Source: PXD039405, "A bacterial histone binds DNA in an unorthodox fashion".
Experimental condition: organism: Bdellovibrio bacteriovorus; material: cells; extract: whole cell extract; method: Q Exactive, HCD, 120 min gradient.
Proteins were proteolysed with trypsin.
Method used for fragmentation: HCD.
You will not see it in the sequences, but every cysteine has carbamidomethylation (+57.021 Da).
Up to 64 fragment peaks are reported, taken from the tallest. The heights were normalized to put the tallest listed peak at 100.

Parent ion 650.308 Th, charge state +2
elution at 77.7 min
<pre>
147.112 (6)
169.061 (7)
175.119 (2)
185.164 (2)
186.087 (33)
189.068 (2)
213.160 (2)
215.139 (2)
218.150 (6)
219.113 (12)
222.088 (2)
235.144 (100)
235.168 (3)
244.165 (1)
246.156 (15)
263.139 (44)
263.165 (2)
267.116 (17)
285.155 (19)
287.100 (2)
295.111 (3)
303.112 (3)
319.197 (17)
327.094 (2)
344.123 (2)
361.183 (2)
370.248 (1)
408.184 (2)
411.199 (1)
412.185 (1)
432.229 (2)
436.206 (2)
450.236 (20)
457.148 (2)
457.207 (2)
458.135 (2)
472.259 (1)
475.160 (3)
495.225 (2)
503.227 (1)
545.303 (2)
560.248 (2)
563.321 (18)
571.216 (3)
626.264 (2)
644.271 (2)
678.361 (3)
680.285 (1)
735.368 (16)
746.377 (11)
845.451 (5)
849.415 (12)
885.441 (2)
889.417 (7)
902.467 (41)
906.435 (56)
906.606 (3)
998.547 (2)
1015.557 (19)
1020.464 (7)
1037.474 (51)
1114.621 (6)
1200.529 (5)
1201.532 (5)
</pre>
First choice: VYMGNGDIMTAK 0.99
Modified residues: none
Elemental formula: C55H90N14O18S2
Monoisotopic mass: 1298.5999 Da
Share of listed intensity explained: 61%
Bond coverage: 10 of 11
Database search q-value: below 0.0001
Protein's organism: Bdellovibrio bacteriovorus
Measured neutral mass: 1298.601 Da
Stretches of unproven order: G6-D7
Identified fragments: 235.14: a2 | 906.44: y9 | 1037.47: y10 | 263.14: b2 | 450.24: y4 | 563.32: y5 | 267.12: internal-YM-CO | 319.20: y3 | 735.37: y7 | 849.42: y8 | 218.15: y2 | 147.11: y1 | 1201.53: y11 isotope | 1200.53: y11 | 295.11: internal-YM | 303.11: internal-MGN | 287.10: internal-NGD | 189.07: internal-MG | 344.12: internal-GNGD | 432.23: y4-H2O
Probable co-eluting peptide: GQVIGVNSAIDAR, 2+, precursor 650.35. Ions: 175.12: y1 | 186.09: b2 | 246.16: y2 | 285.16: b3 | 361.18: y3 | 545.30: y5 | 746.38: y7 | 845.45: y8 | 902.47: y9 | 1015.56: y10 | 1114.62: y11